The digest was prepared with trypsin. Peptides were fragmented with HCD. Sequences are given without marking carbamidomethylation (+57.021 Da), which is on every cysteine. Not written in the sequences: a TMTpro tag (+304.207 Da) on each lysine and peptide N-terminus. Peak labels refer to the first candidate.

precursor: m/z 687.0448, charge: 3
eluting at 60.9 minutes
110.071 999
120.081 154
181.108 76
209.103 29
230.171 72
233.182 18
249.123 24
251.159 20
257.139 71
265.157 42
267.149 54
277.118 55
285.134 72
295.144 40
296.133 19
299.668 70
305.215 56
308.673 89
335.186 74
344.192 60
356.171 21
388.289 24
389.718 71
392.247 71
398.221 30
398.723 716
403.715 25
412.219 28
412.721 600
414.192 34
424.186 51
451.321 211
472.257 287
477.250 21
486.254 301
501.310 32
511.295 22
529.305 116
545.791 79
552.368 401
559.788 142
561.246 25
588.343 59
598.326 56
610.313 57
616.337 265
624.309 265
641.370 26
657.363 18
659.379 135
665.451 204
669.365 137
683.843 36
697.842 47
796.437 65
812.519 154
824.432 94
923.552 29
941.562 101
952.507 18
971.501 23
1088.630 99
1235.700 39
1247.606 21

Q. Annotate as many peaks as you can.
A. y1 +K at 451.321, y2 +T at 552.368, y3 +L at 665.451, y4 +F at 812.519, y5 +E at 941.562, y6 +F at 1088.630, y7 +F at 1235.700, b1 +S at 392.247, b2 +H at 529.305, b2(2+) at 265.157, b3 +S at 616.337, b3(2+) at 308.673, b4(2+) +A at 344.192, b5 +H at 824.432, b5(2+) at 412.721, b6 +F at 971.501, b6(2+) at 486.254, b7(2+) +F at 559.788, b8 +E at 1247.606, b8(2+) at 624.309, b9(2+) +F at 697.842, y5-H2O at 923.552, b2-H2O at 511.295, b3-H2O at 598.326, b3-H2O(2+) at 299.668, b4-H2O at 669.365, b4-H2O(2+) at 335.186, b5-H2O(2+) at 403.715, b6-H2O(2+) at 477.250, a2 at 501.310, a3 at 588.343, a5 at 796.437, AH-CO internal at 181.108, AH internal at 209.103, FE-CO internal at 249.123, HF-CO internal at 257.139, FF-CO internal at 267.149, FE internal at 277.118, HF internal at 285.134, FF internal at 295.144, HSA internal at 296.133, AHF internal at 356.171, FFE internal at 424.186, HFFE internal at 561.246, imm H at 110.071, imm F at 120.081, whole tag at 305.215

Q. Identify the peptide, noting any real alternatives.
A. SHSAHFFEFLTK (0.99)

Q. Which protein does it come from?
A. D-dopachrome decarboxylase (DDT, P30046), residues 76 to 87 (shared; other genes: 1).